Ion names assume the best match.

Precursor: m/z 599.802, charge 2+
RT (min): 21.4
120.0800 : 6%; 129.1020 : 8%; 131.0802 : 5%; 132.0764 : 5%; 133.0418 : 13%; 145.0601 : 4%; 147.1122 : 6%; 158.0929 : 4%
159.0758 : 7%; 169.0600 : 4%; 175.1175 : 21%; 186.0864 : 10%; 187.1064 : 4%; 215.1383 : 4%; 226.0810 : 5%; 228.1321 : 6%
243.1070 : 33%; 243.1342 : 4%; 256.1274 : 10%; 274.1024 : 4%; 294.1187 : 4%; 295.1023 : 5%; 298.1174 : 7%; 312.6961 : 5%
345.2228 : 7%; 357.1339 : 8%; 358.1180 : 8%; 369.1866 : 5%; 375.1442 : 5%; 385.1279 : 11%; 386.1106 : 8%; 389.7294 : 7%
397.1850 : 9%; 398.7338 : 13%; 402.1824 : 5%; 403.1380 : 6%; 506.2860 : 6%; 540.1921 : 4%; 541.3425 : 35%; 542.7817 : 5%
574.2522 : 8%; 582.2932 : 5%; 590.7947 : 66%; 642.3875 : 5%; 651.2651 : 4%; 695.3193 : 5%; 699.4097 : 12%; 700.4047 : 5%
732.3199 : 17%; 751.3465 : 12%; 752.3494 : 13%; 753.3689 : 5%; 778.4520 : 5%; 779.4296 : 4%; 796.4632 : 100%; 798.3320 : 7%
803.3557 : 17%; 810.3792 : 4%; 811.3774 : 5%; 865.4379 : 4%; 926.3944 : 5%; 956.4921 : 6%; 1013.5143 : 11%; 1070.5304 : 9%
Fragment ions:
- 175.1175: y1 +R
- 345.2228: y3 +GI
- 541.3425: y5 +PV
- 642.3875: y6 +T
- 699.4097: y7 +G
- 796.4632: y8 +P
- 398.7338: y8 2+
- 956.4921: y9 +C[Carbamidomethyl]
- 1013.5143: y10 +G
- 1070.5304: y11 +G
- 186.0864: b2 +QG
- 243.1070: b3 +G
- 403.1380: b4 +C[Carbamidomethyl]
- 312.6961: y6-H2O 2+
- 778.4520: y8-H2O
- 779.4296: y8-NH3
- 389.7294: y8-H2O 2+
- 169.0600: b2-NH3
- 226.0810: b3-NH3
- 385.1279: b4-H2O
- 386.1106: b4-NH3
- 158.0929: a2
- 375.1442: a4
- 590.7947: parent-H2O 2+
- 131.0802: internal-GT-CO
- 159.0758: internal-GT
- 256.1274: internal-PGT
- 133.0418: immonium C(cam)
Suggested sequence: QGGC[Carbamidomethyl]PGTPVGIR (0.99)
Mods: carbamidomethylation on C4
Formula: C49H83N17O16S
Backbone bonds with an ion: 9 of 11
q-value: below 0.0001
Species: Caenorhabditis elegans
Neutral mass: 1197.589 Da
Residues whose order the peaks leave open: P8-V9, G10-I11

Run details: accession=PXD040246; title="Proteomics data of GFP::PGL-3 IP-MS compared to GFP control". The specimen is from Caenorhabditis elegans. The sample: material: embryos; treatment: heat stress (26 °C); extract: GFP-Trap immunoprecipitation. enzyme=trypsin. For these measurements the instrument was Orbitrap Exploris 480 and fragmentation was done by HCD.